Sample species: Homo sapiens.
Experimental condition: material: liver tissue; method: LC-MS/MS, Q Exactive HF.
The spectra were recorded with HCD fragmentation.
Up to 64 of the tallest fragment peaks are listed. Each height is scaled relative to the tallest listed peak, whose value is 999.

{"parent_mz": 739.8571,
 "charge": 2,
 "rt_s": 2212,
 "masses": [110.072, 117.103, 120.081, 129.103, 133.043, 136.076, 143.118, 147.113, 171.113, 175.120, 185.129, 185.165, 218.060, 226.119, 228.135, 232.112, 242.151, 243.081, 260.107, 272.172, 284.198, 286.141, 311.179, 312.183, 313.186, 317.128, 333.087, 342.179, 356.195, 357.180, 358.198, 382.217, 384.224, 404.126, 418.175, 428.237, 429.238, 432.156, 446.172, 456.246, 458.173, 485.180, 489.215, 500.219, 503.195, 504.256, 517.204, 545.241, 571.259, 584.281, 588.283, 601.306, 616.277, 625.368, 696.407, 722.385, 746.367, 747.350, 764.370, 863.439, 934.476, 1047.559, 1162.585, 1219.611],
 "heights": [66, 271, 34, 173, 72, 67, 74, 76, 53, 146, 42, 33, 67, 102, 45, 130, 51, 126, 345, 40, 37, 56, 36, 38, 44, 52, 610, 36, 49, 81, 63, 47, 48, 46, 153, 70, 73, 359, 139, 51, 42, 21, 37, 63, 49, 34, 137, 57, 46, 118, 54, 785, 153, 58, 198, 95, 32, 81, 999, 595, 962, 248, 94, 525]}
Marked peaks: 133.043 = immonium C(cam), 136.076 = immonium Y, 143.118 = int. AV-CO, 171.113 = int. AV, 175.120 = y1+, 185.129 = int. IA, 218.060 = int. C(cam)G, 232.112 = a2+, 260.107 = b2+, 284.198 = int. IAV, 286.141 = int. GDI, 317.128 = b3+, 333.087 = int. C(cam)GD, 357.180 = int. GDIA, 432.156 = b4+, 446.172 = int. C(cam)GDI, 504.256 = y5+, 545.241 = b5+, 584.281 = y6-NH3+, 588.283 = a6+, 601.306 = y6+, 616.277 = b6+, 746.367 = y7-H2O+, 747.350 = y7-NH3+, 764.370 = y7+, 863.439 = y8+, 934.476 = y9+, 1047.559 = y10+, 1162.585 = y11+, 1219.611 = y12+
Top hit: VC(cam)GDIAVYPSGNAR
Posterior probability: 0.99
Runners-up: n/a
Modifications: carbamidomethylation on C2; Precursor mass error: +0.9 ppm; Share of listed intensity explained: 74%; Cleavages seen: 9 of 13; From protein: Hydroxymethylglutaryl-CoA synthase, mitochondrial (HMGCS2, P54868); Position in protein: 193-206; Organism: Homo sapiens; Measured neutral mass: 1477.700 Da; Residues whose order the peaks leave open: V1-C2, S10-A13